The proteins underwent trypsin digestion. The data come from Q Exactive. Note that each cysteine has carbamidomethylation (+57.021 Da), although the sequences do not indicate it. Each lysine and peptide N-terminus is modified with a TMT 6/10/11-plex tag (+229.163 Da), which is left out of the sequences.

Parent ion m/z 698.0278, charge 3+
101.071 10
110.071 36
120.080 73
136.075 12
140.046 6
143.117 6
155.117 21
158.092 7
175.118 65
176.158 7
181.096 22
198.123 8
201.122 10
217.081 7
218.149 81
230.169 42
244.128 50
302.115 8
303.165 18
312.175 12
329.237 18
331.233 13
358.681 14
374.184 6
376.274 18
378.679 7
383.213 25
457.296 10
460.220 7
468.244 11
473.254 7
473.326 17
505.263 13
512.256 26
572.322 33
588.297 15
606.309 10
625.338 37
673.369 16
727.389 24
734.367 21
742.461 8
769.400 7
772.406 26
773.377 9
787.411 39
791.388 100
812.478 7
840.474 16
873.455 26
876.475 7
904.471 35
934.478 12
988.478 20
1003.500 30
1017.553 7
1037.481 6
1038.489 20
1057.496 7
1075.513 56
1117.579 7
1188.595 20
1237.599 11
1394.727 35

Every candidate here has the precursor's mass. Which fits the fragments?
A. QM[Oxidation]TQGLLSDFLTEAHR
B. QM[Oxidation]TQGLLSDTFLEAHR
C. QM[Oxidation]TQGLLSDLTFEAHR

Pick B, QM[Oxidation]TQGLLSDTFLEAHR. The b and y ion matches total 14 for A, 16 for B and 14 for C.

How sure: 0.99
Labelled peaks: [(101.071, "imm. Q"), (110.071, "imm. H"), (120.080, "imm. F"), (158.092, "y1-NH3"), (175.118, "y1"), (201.122, "int(LS)"), (217.081, "int(DT)"), (230.169, "cleaved tag"), (312.175, "y2"), (383.213, "y3"), (505.263, "b2"), (512.256, "y4"), (588.297, "b3-H2O"), (606.309, "b3"), (625.338, "y5"), (727.389, "b5-CH4SO"), (734.367, "b4"), (772.406, "y6"), (773.377, "b5-H2O"), (791.388, "b5"), (840.474, "b6-CH4SO"), (873.455, "y7"), (876.475, "a6"), (904.471, "b6"), (988.478, "y8"), (1017.553, "b7"), (1057.496, "y9-H2O"), (1075.513, "y9"), (1188.595, "y10")]